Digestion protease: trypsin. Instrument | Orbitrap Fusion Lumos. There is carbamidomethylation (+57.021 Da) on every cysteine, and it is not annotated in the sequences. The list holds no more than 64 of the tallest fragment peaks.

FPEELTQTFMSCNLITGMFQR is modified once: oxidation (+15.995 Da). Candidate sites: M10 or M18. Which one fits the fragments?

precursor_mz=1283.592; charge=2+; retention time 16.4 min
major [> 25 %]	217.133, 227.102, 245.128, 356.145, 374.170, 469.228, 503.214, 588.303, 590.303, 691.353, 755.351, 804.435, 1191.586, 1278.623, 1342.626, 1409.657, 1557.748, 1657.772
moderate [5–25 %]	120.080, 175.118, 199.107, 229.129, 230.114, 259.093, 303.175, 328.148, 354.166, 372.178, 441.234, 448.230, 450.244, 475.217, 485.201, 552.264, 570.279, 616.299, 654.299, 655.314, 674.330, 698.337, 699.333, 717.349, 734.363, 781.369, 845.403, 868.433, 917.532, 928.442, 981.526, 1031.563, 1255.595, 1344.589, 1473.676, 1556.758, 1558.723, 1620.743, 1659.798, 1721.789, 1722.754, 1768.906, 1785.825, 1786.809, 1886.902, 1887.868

The observation of y5 at 654.299, y6 at 755.351 and y11 at 1342.626 is consistent with M18 and inconsistent with M10. site: M18 | peptide: FPEELTQTFMSCNLITGM[Oxidation]FQR.

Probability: 99%
Assignments: 120.080 is Imm-F, 175.118 is y1, 217.133 is a2, 245.128 is b2, 303.175 is y2, 354.166 is internal EEL-H2O, 356.145 is internal PEE, 372.178 is internal EEL, 374.170 is b3, 450.244 is y3, 469.228 is internal PEEL, 475.217 is a4, 485.201 is b4-H2O, 503.214 is b4, 570.279 is internal PEELT, 588.303 is a5, 590.303 is y5-CH4SO, 616.299 is b5, 654.299 is y5, 691.353 is y6-CH4SO, 698.337 is internal PEELTQ, 699.333 is b6-H2O, 717.349 is b6, 755.351 is y6, 804.435 is y7-CH4SO, 845.403 is b7, 868.433 is y7, 928.442 is b8-H2O, 981.526 is y8, 1031.563 is y9-CH4SO, 1255.595 is y10, 1278.623 is y11-CH4SO, 1342.626 is y11, 1473.676 is y12, 1620.743 is y13, 1721.789 is y14, 1886.902 is y16-CH4SO